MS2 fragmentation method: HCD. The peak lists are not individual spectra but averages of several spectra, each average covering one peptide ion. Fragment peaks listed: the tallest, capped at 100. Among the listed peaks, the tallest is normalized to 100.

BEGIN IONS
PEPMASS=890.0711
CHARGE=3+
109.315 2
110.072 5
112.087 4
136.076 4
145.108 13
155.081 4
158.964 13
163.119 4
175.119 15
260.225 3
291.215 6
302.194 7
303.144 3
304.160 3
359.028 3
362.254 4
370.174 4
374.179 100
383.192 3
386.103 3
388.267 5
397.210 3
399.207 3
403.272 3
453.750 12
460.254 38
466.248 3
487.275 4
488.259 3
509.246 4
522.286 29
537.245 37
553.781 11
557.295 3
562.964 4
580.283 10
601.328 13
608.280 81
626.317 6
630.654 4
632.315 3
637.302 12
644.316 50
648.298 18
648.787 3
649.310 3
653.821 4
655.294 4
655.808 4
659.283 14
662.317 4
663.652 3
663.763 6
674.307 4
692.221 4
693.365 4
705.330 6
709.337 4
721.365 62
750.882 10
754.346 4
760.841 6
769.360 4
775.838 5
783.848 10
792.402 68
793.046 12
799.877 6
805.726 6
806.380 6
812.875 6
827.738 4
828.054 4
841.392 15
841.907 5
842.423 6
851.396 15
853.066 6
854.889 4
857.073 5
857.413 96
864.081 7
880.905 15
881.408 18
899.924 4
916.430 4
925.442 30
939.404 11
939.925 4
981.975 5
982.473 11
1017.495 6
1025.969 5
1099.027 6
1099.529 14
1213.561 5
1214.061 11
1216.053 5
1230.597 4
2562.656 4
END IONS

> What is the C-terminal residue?
A (alanine).

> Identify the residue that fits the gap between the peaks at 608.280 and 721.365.
The spacing of 113.085 matches leucine or isoleucine (L/I), whose residue mass is 113.084.

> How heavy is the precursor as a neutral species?
In daltons, 2667.191, from (m/z − 1.00728) × 3.

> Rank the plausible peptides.
(itraq4)-GGDYALAPGSQSSEMS(ph)LRDC(cam)K(itraq4)A 0.95

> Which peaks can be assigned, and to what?
imm R-NH3 = 112.087, imm Y = 136.076, tag ion = 145.108, int PG = 155.081, y2+ = 362.254, int PGSQ = 370.174, b3+ = 374.179, y5++ = 397.210, y6++ = 453.750, y7-H3PO4++ = 488.259, a4+ = 509.246, y3+ = 522.286, b4+ = 537.245, y8-H3PO4++ = 553.781, a5+ = 580.283, b5+ = 608.280, y4+ = 637.302, a6+ = 693.365, y11-H3PO4++ = 705.330, b6+ = 721.365, y12-H3PO4++ = 769.360, b7+ = 792.402, y13-H3PO4++ = 812.875, y14-H3PO4++ = 841.392, y14-H3PO4++ iso1 = 841.907, prec-H3PO4+++ = 857.413, y16-H3PO4++ = 925.442, y17-H3PO4++ = 981.975, y17-H3PO4++ iso1 = 982.473, y18-H3PO4++ = 1017.495, y19-H3PO4++ = 1099.027, y19-H3PO4++ iso1 = 1099.529, b12-H2O+ = 1230.597